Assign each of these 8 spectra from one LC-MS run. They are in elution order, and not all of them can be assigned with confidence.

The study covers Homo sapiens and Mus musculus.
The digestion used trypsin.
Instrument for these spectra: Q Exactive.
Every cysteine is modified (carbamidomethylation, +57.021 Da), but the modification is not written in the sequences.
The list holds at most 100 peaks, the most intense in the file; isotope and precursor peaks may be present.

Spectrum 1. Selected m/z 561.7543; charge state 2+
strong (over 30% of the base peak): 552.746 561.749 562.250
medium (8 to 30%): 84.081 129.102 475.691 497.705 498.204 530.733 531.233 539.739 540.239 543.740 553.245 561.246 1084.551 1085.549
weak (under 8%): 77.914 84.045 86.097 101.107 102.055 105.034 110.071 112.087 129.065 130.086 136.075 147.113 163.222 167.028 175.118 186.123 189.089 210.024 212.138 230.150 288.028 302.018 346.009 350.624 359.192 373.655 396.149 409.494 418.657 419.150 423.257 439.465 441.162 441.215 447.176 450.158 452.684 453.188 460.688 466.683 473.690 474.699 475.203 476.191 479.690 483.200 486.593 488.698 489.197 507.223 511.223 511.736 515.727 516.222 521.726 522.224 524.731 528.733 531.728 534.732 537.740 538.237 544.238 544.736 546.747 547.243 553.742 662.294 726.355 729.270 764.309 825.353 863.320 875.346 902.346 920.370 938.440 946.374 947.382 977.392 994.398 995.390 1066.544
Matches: {"TKESSEYLK, carrying a calcium ion in place of two protons (+37.947 Da) at an undetermined site": 0.65}
Fragment matches: immonium E-H2O = 84.045, immonium K-NH3 = 84.081, immonium L/I = 86.097, immonium K = 101.107, immonium E = 102.055, y1-H2O+ = 129.102, y1-NH3+ = 130.086, immonium Y = 136.075, y1+ = 147.113, b2-H2O+ = 212.138, b2+ = 230.150, b6++ = 350.624, b3+ = 359.192, y6-H2O++ = 373.655, y3+ = 423.257, y7++ = 447.176, b8-H2O++ = 479.690, b8++ = 488.698, b8++ isotope = 489.197, y8++ = 511.223, b5-NH3+ = 516.222, parent-H2O++ = 552.746, parent-H2O++ isotope = 553.245, parent-H2O++ 2nd isotope = 553.742, parent++ = 561.749, parent++ isotope = 562.250, y6+ = 764.309, b7+ = 863.320, y7-H2O+ = 875.346

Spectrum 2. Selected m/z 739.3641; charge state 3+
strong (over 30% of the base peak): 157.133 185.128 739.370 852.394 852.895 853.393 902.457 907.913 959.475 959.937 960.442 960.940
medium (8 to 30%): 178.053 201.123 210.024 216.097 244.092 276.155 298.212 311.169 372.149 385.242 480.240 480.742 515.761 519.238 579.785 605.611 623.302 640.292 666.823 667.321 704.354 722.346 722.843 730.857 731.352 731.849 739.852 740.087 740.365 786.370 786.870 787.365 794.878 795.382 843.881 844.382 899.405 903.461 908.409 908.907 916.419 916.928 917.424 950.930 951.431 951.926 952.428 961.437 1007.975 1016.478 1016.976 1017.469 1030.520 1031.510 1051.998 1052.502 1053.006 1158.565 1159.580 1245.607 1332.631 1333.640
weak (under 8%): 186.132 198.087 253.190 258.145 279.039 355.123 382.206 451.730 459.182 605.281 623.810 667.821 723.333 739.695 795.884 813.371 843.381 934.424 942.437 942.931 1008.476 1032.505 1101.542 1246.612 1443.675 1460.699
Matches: {"LALSQN[+0.9840]QQSSGAAGPTGKNEEK": 0.90, "LALSQNQ[+0.9840]QSSGAAGPTGKNEEK": 0.05}
The fragments leave the site open.
Calculated monoisotopic mass: 2215.0717 Da
Precursor error: -0.5 ppm
Intensity explained: 85%
Fragment matches, taking the likeliest candidate: a2+ = 157.133, b2+ = 185.128, b2+ isotope = 186.132, internal SQ-H2O = 198.087, internal LS = 201.123, internal SQ = 216.097, internal QN[+0.9840] = 244.092, y2-H2O+ = 258.145, y2+ = 276.155, b3+ = 298.212, internal QN[+0.9840]Q = 372.149, b4+ = 385.242, y8++ = 451.730, internal SQN[+0.9840]Q = 459.182, y9++ = 480.240, y9++ isotope = 480.742, y10++ = 515.761, y4+ = 519.238, y12++ = 579.785, y13++ = 623.302, y19+++ = 640.292, y14++ = 666.823, y14++ isotope = 667.321, y14++ 2nd isotope = 667.821, y6+ = 704.354, y15-NH3++ = 722.346, y15-NH3++ isotope = 722.843, y15++ = 730.857, y15++ isotope = 731.352, y15++ 2nd isotope = 731.849, y16-NH3++ = 786.370, y16-NH3++ isotope = 786.870, y16-NH3++ 2nd isotope = 787.365, y16++ = 794.878, y16++ isotope = 795.382, y16++ 2nd isotope = 795.884, y17-H2O++ = 843.381, y17-NH3++ = 843.881, y17-NH3++ isotope = 844.382, y17++ = 852.394, y17++ isotope = 852.895, y17++ 2nd isotope = 853.393, y8+ = 902.457, y8+ isotope = 903.461, y18-NH3++ = 907.913, y18-NH3++ isotope = 908.409, y18-NH3++ 2nd isotope = 908.907, y18++ = 916.419, y18++ isotope = 916.928, y18++ 2nd isotope = 917.424, y9-NH3+ = 942.437, y19-H2O++ = 950.930, y19-H2O++ isotope = 951.431, y19-H2O++ 2nd isotope = 951.926, y19-H2O++ 3rd isotope = 952.428, y9+ = 959.475, y19++ = 959.937, y19++ isotope = 960.442, y19++ 2nd isotope = 960.940, y19++ 3rd isotope = 961.437, y20-NH3++ = 1007.975, y20-NH3++ isotope = 1008.476, y20++ = 1016.478, y20++ isotope = 1016.976, y20++ 2nd isotope = 1017.469, y10+ = 1030.520, y21++ = 1051.998, y21++ isotope = 1052.502, y21++ 2nd isotope = 1053.006, y11+ = 1101.542, y12+ = 1158.565, y13+ = 1245.607, y13+ isotope = 1246.612, y14+ = 1332.631, y14+ isotope = 1333.640, y15-NH3+ = 1443.675, y15+ = 1460.699

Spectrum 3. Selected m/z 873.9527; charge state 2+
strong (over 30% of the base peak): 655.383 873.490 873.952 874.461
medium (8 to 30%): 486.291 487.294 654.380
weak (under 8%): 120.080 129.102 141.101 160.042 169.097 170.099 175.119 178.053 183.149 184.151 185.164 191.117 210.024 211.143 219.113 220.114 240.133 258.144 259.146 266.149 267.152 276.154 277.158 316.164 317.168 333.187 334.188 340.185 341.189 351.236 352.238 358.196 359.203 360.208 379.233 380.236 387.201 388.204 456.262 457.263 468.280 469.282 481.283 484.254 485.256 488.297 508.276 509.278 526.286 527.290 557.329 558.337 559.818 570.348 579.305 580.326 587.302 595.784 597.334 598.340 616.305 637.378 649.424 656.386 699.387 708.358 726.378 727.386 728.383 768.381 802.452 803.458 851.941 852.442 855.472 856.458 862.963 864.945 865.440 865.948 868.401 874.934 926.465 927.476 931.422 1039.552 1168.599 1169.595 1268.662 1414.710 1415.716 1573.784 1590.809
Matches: {"VIKTDELPAAAPADSAR with a sodium ion in place of a proton (+21.982 Da) (unlocalised)": 0.30}
Fragment matches: y1+ = 175.119, a2+ = 185.164, y3-NH3+ = 316.164, y3+ = 333.187, y3+ isotope = 334.188, b5+ = 579.305, y6+ = 616.305, b6+ = 708.358, parent-H2O++ = 864.945, parent-NH3++ = 865.440, parent-NH3++ isotope = 865.948, parent++ = 873.952, parent++ isotope = 874.461, y10+ = 926.465, y10+ isotope = 927.476, y11+ = 1039.552, y12+ = 1168.599, y12+ isotope = 1169.595, b14+ = 1414.710, b14+ isotope = 1415.716

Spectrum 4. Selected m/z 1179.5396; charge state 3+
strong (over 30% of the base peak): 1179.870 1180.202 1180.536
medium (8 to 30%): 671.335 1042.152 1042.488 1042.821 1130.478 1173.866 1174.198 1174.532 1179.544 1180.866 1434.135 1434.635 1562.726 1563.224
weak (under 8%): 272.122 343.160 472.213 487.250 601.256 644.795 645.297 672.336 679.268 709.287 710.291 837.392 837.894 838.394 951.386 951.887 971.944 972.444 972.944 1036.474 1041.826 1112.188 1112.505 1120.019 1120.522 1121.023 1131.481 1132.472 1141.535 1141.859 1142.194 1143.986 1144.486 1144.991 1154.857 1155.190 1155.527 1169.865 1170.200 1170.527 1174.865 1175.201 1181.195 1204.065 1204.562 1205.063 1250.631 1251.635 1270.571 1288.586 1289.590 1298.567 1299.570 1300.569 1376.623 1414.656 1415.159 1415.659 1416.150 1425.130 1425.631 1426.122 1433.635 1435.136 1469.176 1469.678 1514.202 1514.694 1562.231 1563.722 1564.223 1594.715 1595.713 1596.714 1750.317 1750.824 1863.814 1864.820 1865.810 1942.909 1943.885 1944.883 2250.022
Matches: {"DRAEEPMATEPAPAGAPGDLGSQPPAAKDPSPSVQG and a potassium ion in place of a proton (+37.956 Da), position not fixed by the fragments": 0.40}
Fragment matches: internal SPS = 272.122, internal GDLG = 343.160, b4+ = 472.213, y5+ = 487.250, b5+ = 601.256, y13++ = 644.795, y13++ isotope = 645.297, y7+ = 671.335, y7+ isotope = 672.336, y17++ = 837.392, y17++ isotope = 837.894, y17++ 2nd isotope = 838.394, y20++ = 971.944, y20++ isotope = 972.444, y20++ 2nd isotope = 972.944, y24++ = 1120.019, y24++ isotope = 1120.522, y24++ 2nd isotope = 1121.023, b10+ = 1130.478, b10+ isotope = 1131.481, parent-NH3+++ = 1173.866, parent-NH3+++ isotope = 1174.198, parent-NH3+++ 2nd isotope = 1174.532, parent-NH3+++ 3rd isotope = 1174.865, y26++ = 1204.065, y26++ isotope = 1204.562, y26++ 2nd isotope = 1205.063, y13-H2O+ = 1270.571, y13+ = 1288.586, y13+ isotope = 1289.590, b12+ = 1298.567, b12+ isotope = 1299.570, b12+ 2nd isotope = 1300.569, b29-NH3++ = 1425.130, b29-NH3++ isotope = 1425.631, b29-NH3++ 2nd isotope = 1426.122, b29++ = 1433.635, b29++ isotope = 1434.135, b29++ 2nd isotope = 1434.635, b29++ 3rd isotope = 1435.136, b16+ = 1594.715, b16+ isotope = 1595.713, b16+ 2nd isotope = 1596.714, b19+ = 1863.814, b19+ isotope = 1864.820, b19+ 2nd isotope = 1865.810, y20+ = 1942.909

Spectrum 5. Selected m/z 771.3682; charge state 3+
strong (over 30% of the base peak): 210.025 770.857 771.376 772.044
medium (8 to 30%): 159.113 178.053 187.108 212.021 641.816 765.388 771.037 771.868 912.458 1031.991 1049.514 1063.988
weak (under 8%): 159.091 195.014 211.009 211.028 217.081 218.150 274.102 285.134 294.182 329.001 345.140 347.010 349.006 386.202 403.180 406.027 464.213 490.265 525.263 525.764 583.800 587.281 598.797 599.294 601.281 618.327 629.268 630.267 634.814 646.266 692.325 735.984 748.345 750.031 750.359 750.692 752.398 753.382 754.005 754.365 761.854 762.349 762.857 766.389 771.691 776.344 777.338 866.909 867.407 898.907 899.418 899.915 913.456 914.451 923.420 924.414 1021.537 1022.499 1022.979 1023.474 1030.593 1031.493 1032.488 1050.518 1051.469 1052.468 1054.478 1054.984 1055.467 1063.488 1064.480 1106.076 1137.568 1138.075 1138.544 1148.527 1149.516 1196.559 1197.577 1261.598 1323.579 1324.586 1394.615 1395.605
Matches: {"SVSELPIM[+15.9949]HQDWLNGKEFK plus a potassium ion in place of a proton (+37.956 Da), site not determined": 0.35}
Fragment matches: immonium W = 159.091, a2+ = 159.113, b2+ = 187.108, y2+ = 294.182, b4+ = 403.180, b11++ = 646.266, parent-CH4SO+++ = 750.031, parent-CH4SO+++ isotope = 750.359, parent-CH4SO+++ 2nd isotope = 750.692, y14-CH4SO++ = 866.909, y14-CH4SO++ isotope = 867.407, y14++ = 898.907, y8+ = 1021.537, y17-CH4SO++ = 1031.493, y17-CH4SO++ isotope = 1031.991, y17-CH4SO++ 2nd isotope = 1032.488, y17-H2O++ = 1054.478, y17-NH3++ = 1054.984, y17++ = 1063.488, y17++ isotope = 1063.988, y17++ 2nd isotope = 1064.480, b10+ = 1138.544

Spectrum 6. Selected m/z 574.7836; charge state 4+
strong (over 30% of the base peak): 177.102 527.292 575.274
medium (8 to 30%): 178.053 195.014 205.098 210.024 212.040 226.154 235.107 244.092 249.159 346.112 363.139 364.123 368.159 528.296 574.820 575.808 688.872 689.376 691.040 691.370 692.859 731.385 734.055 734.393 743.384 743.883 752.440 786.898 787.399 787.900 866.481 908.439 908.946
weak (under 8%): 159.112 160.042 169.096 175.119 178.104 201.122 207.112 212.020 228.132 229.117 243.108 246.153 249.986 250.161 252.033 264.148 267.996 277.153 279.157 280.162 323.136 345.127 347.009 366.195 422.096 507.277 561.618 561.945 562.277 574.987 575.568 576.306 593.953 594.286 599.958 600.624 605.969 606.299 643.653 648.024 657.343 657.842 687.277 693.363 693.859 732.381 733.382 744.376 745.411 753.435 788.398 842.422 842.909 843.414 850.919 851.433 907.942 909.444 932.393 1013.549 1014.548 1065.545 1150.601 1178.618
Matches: {"GFYLN[+0.9840]QSTAYHFNPKPASPR": 0.75, "GFYLNQ[+0.9840]STAYHFNPKPASPR": 0.25}
The fragments leave the site open.
Fragment matches, taking the likeliest candidate: y1+ = 175.119, a2+ = 177.102, a2+ isotope = 178.104, b2+ = 205.098, y4-NH3++ = 207.112, y5++ = 264.148, b3+ = 368.159, y9++ = 507.277, y5+ = 527.292, y5+ isotope = 528.296, y16+++ = 605.969, y16+++ isotope = 606.299, y17+++ = 643.653, y11++ = 657.343, y11++ isotope = 657.842, y12++ = 692.859, y12++ isotope = 693.363, y12++ 2nd isotope = 693.859, y13++ = 743.384, y13++ isotope = 743.883, y7+ = 752.440, y14++ = 786.898, y14++ isotope = 787.399, y14++ 2nd isotope = 787.900, y14++ 3rd isotope = 788.398, y15-NH3++ = 842.422, y15++ = 850.919, y8+ = 866.481, y16++ = 908.439, y16++ isotope = 908.946, y16++ 2nd isotope = 909.444, y9+ = 1013.549, y9+ isotope = 1014.548, y10+ = 1150.601

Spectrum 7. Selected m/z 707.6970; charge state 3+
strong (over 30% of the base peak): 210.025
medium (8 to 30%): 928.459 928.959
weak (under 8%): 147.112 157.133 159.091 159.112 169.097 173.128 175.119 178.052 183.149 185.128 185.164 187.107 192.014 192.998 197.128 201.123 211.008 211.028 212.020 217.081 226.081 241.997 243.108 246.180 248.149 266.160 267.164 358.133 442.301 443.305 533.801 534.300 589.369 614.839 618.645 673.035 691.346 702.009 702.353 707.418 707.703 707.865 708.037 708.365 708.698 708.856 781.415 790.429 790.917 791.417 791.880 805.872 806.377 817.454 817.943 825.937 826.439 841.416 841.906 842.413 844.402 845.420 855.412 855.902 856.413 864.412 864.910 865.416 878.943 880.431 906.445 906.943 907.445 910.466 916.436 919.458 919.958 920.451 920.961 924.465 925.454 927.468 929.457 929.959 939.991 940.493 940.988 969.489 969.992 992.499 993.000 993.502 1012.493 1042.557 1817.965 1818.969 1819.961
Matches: {"HKPAFTEEDVLNIFPVVK with a calcium ion in place of two protons (+37.947 Da) (unlocalised)": 0.40}
Fragment matches: y1+ = 147.112, y3++ = 173.128, y2+ = 246.180, b2-H2O+ = 248.149, b2+ = 266.160, b2+ isotope = 267.164, y4+ = 442.301, y4+ isotope = 443.305, y5+ = 589.369, parent-NH3+++ = 702.009, y14++ = 844.402, y16-H2O++ = 919.458, y16-H2O++ isotope = 919.958, y16++ = 928.459, y16++ isotope = 928.959, y16++ 2nd isotope = 929.457, y16++ 3rd isotope = 929.959, y17++ = 992.499, y17++ isotope = 993.000, y17++ 2nd isotope = 993.502

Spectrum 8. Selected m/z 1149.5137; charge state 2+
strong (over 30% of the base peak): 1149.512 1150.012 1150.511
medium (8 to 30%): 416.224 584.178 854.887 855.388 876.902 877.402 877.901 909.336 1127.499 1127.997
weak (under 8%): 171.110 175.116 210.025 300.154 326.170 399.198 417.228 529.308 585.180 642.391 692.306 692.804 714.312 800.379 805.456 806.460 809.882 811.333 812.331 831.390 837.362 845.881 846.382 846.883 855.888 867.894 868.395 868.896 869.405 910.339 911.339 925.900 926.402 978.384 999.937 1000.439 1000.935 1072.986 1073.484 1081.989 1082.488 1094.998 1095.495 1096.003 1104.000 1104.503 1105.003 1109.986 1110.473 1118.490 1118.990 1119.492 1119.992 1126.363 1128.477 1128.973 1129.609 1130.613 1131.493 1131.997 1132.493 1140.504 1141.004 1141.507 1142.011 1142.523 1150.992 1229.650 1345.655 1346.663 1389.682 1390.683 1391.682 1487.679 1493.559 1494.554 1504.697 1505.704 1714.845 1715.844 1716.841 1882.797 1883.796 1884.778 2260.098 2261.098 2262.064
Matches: {"GLEMDPIDCTPPEYILPGSR + a potassium ion in place of a proton (+37.956 Da) (site open)": 0.90}
Fragment matches: b2+ = 171.110, y1+ = 175.116, b3+ = 300.154, internal PID = 326.170, y4-NH3+ = 399.198, y4+ = 416.224, y4+ isotope = 417.228, y5+ = 529.308, b5+ = 584.178, b5+ isotope = 585.180, y6+ = 642.391, y7+ = 805.456, y7+ isotope = 806.460, b8+ = 909.336, b8+ isotope = 910.339, b8+ 2nd isotope = 911.339, y16-NH3++ = 925.900, y16-NH3++ isotope = 926.402, y17++ = 999.937, y17++ isotope = 1000.439, y17++ 2nd isotope = 1000.935, parent-H2O++ = 1140.504, parent-NH3++ = 1141.004, parent-NH3++ isotope = 1141.507, parent-NH3++ 2nd isotope = 1142.011, parent-NH3++ 3rd isotope = 1142.523, parent++ = 1149.512, parent++ isotope = 1150.012, parent++ 2nd isotope = 1150.511, y11+ = 1229.650, y12+ = 1389.682, y12+ isotope = 1390.683, y12+ 2nd isotope = 1391.682, y13-NH3+ = 1487.679, b13+ = 1493.559, b13+ isotope = 1494.554, y13+ = 1504.697, y13+ isotope = 1505.704, y15+ = 1714.845, y15+ isotope = 1715.844, y15+ 2nd isotope = 1716.841, b16+ = 1882.797, b16+ isotope = 1883.796